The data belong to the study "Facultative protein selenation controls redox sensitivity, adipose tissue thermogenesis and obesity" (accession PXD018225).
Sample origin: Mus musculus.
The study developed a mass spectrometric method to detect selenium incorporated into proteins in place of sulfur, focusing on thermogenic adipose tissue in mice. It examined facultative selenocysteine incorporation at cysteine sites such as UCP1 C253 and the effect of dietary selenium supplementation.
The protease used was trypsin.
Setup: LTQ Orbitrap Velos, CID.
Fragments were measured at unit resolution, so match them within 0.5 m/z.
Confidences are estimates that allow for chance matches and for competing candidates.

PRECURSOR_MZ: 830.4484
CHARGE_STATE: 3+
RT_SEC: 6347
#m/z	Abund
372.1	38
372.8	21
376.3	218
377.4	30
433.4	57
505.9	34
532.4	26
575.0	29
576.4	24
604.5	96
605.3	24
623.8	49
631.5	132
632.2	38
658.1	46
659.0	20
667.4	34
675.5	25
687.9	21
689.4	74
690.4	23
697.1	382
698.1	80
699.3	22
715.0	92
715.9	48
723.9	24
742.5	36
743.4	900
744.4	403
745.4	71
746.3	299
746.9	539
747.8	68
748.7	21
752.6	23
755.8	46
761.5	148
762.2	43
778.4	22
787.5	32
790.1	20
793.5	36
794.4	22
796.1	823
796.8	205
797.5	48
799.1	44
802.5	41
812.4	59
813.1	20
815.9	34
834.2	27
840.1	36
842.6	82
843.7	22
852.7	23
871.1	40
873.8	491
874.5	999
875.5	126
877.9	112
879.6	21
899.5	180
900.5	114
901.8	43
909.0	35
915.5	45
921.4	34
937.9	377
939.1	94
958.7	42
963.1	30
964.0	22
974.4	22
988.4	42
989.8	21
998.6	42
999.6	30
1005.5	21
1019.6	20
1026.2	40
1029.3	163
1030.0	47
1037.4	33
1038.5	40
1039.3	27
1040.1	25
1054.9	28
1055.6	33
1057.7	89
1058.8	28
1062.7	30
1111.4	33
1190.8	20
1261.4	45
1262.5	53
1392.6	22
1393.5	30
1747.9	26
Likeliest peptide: [TMT6plex]-AETPEYC[Nethylmaleimide]IMVVGVPNVGK[TMT6plex]
Reliability: 0.90
Modified residues: a TMT 6/10/11-plex tag on the N-terminus, N-ethylmaleimide on C7 and a TMT 6/10/11-plex tag on K18
Calculated monoisotopic mass: 2488.3111 Da
Error: +4.9 ppm
Explained intensity: 46%
Organism: Mus musculus
Residues the ladder does not order: A1-I8, P14-N15
Labelled peaks: y1 (376.3); y1 13C (377.4); y2 (433.4); y3 (532.4); b8++ (631.5); b9++ (697.1); y5 (743.4); y5 13C (744.4); b10++ (746.3); b11++ (796.1); y6 (842.6); y6 13C (843.7); b13++ (873.8); y7 (899.5); y7 13C (900.5); y8 (998.6); y8 13C (999.6); b16++ (1029.3); b17++ (1057.7); b9 (1392.6)